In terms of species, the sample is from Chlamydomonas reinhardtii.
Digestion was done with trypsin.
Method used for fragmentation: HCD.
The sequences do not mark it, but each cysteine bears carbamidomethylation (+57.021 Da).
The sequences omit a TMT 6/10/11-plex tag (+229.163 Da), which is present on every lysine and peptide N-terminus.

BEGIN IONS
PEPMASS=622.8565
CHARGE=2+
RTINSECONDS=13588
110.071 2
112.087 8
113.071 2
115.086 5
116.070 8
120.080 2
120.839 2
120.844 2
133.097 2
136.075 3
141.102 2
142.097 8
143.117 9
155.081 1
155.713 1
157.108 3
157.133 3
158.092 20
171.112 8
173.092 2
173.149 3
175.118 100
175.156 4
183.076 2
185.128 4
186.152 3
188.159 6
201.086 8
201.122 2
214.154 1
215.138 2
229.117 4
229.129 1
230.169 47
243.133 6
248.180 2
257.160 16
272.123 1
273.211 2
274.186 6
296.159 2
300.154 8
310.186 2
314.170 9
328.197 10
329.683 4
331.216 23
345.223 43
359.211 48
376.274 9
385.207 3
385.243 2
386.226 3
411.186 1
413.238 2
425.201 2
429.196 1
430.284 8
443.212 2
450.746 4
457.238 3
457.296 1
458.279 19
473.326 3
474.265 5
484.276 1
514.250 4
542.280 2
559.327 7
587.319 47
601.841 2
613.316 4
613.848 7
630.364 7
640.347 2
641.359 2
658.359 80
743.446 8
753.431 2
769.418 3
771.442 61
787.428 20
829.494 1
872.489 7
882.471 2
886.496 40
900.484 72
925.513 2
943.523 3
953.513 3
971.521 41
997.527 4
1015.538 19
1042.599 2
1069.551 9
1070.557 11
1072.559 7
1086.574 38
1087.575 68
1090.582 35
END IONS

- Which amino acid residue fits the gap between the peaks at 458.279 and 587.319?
  The two peaks differ by 129.040; this matches glutamate (E), residue mass 129.043.

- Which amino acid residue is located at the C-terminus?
  R, arginine.

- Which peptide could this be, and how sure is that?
  EVEALEAVR [very high]

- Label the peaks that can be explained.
  175.118 -> y1, 274.186 -> y2, 345.223 -> y3, 474.265 -> y4, 787.428 -> y7, 886.496 -> y8, 359.211 -> b1, 458.279 -> b2, 587.319 -> b3, 658.359 -> b4, 771.442 -> b5, 900.484 -> b6, 971.521 -> b7, 157.108 -> y1-H2O, 158.092 -> y1-NH3, 257.160 -> y2-NH3, 328.197 -> y3-NH3, 457.238 -> y4-NH3, 641.359 -> y6-NH3, 769.418 -> y7-H2O, 640.347 -> b4-H2O, 753.431 -> b5-H2O, 882.471 -> b6-H2O, 953.513 -> b7-H2O, 331.216 -> a1, 430.284 -> a2, 559.327 -> a3, 630.364 -> a4, 743.446 -> a5, 872.489 -> a6, 943.523 -> a7, 613.848 -> p-H2O^2+, 143.117 -> AV-CO internal, 157.133 -> AL-CO internal, 171.112 -> AV internal, 173.092 -> EA-CO internal, 183.076 -> EA-H2O internal, 185.128 -> AL internal, 201.086 -> EA internal, 201.122 -> VE-CO internal, 215.138 -> LE-CO internal, 229.117 -> VE internal, 243.133 -> LE internal, 296.159 -> EAL-H2O internal, 300.154 -> VEA internal, 314.170 -> EAL internal, 385.207 -> ALEA internal, 413.238 -> VEAL internal, 443.212 -> EALE internal, 112.087 -> imm R-NH3, 230.169 -> cleaved tag

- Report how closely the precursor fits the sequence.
  Using the theoretical m/z of 622.8560, one obtains an error of +0.8 ppm.

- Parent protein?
  Protein kinase domain-containing protein (CHLRE_01g002550v5, A0A2K3E4T2), residues 128 to 136.

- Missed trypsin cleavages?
  There are none.

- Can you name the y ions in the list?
  y1, y2, y3, y4, y7 and y8.